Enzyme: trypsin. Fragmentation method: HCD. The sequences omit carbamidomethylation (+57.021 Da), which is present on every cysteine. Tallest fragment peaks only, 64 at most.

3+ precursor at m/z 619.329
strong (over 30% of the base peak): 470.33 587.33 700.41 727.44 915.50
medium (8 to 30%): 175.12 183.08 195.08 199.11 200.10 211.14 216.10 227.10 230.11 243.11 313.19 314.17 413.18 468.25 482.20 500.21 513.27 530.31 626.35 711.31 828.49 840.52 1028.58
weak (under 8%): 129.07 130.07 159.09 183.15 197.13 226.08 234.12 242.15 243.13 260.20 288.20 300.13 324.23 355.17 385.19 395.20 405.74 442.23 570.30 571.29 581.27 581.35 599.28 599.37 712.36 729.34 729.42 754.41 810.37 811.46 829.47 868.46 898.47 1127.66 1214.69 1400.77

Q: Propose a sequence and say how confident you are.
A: TQPEWSVLSQIGNQLR, probability 99%

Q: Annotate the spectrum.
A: y1 (175.12), y2 (288.20), y4 (530.31), y5 (587.33), y6 (700.41), y8 (915.50), y9 (1028.58), y10 (1127.66), y11 (1214.69), y12 (1400.77), b2 (230.11), y5-NH3 (570.30), y8-NH3 (898.47), b6-H2O (711.31), int(GNQ) (300.13), int(PEW) (413.18), int(PEWS) (500.21), int(PEWSV) (599.28), imm W (159.09)

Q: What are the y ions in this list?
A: y1, y2, y4, y5, y6, y8, y9, y10, y11 and y12.

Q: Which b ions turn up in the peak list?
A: b2.

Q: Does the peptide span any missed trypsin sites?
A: Count: 0.

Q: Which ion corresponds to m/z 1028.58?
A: For m/z 1028.58, the assignment is y9: the last 9 residues (LSQIGNQLR), charge 1+.